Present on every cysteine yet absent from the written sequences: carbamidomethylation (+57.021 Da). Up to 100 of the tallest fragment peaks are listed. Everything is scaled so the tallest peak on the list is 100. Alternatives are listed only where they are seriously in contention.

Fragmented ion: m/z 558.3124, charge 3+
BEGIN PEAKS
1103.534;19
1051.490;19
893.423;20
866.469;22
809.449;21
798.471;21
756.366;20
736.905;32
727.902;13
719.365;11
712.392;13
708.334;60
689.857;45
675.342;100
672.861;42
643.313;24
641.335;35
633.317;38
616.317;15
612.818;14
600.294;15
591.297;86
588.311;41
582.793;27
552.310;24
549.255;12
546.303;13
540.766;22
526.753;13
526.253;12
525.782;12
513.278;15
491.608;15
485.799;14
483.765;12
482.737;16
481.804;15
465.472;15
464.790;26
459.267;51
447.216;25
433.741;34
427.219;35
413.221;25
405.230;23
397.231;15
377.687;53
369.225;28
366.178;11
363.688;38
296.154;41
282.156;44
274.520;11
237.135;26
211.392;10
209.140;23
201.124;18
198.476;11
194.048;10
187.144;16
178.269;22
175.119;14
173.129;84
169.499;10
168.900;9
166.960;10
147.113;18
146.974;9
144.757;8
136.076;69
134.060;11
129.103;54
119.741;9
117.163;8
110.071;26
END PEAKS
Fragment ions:
175.12 → y1
459.27 → y4
588.31 → y5
675.34 → y6
1103.53 → y10
616.32 → y11 2+
672.86 → y12 2+
736.91 → y13 2+
491.61 → y13 3+
201.12 → b2
727.90 → y13-H2O 2+
173.13 → a2
552.31 → precursor-H2O 3+
Assignment: SLKIKGEELSEANVR
Reliability: almost certain
Competing matches: none in contention
PTMs: none; Elemental formula: C71H125N21O25; Theoretical neutral mass: 1671.9155 Da; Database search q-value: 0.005; From protein: Dynactin subunit 1 (DCTN1, Q14203); Location: 958-972; Order not fixed by the main ion series: S1-L2, G6-L9, A12-V14

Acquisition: Organism(s): Homo sapiens. Conditions of this sample: run type: fraction series; material: purified dynactin complex from brain; treatment: BS3 crosslinking; dose: 1.5 mM BS3; time: 2 hours crosslinking at 4 °C; extract: strong cation exchange crosslink enrichment; fraction: SCX fractions 22-23. Digestion: trypsin. The spectra were recorded on Orbitrap Fusion Lumos.